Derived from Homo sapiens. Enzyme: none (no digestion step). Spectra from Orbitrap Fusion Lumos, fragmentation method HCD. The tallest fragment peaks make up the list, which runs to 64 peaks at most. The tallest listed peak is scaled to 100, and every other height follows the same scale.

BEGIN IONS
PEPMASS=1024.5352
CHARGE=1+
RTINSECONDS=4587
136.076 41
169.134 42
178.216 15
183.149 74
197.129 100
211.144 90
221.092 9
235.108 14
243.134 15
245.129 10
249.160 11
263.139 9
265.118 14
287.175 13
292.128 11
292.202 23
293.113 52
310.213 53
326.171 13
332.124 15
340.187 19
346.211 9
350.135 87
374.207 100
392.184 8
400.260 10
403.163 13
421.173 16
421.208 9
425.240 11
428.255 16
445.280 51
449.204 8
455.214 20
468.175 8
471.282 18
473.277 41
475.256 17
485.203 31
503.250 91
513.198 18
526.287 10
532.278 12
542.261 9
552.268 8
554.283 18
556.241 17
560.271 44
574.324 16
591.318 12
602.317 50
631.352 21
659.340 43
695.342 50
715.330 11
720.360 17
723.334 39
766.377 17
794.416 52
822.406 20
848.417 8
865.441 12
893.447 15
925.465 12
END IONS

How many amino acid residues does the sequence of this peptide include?
Residue count: 9.

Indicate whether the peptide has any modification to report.
None to report.

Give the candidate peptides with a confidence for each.
1) VPIYEGYAL (prob. 0.99)

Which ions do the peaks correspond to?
{"136.076": "imm Y", "169.134": "a(2)", "197.129": "b(2)", "292.128": "GYA internal", "310.213": "b(3)", "332.124": "YEG-H2O internal", "350.135": "YEG internal", "374.207": "PIY internal", "421.173": "EGYA internal", "445.280": "a(4)", "473.277": "b(4)", "503.250": "PIYE internal", "513.198": "YEGY internal", "552.268": "y(5)", "560.271": "PIYEG internal", "574.324": "a(5)", "602.317": "b(5)", "659.340": "b(6)", "715.330": "y(6)", "723.334": "PIYEGY internal", "822.406": "b(7)", "865.441": "a(8)", "893.447": "b(8)", "925.465": "y(8)"}

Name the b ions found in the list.
b2, b3, b4, b5, b6, b7 and b8.

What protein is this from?
Actin, cytoplasmic 2 (ACTG1, P63261), residues 163 to 171; the same sequence is also encoded elsewhere (other genes: 6).

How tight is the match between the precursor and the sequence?
Computed m/z 1024.5350, giving +0.2 ppm error.

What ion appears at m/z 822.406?
The signal at m/z 822.406 is annotated b(7): the first 7 residues (VPIYEGY), charge 1+.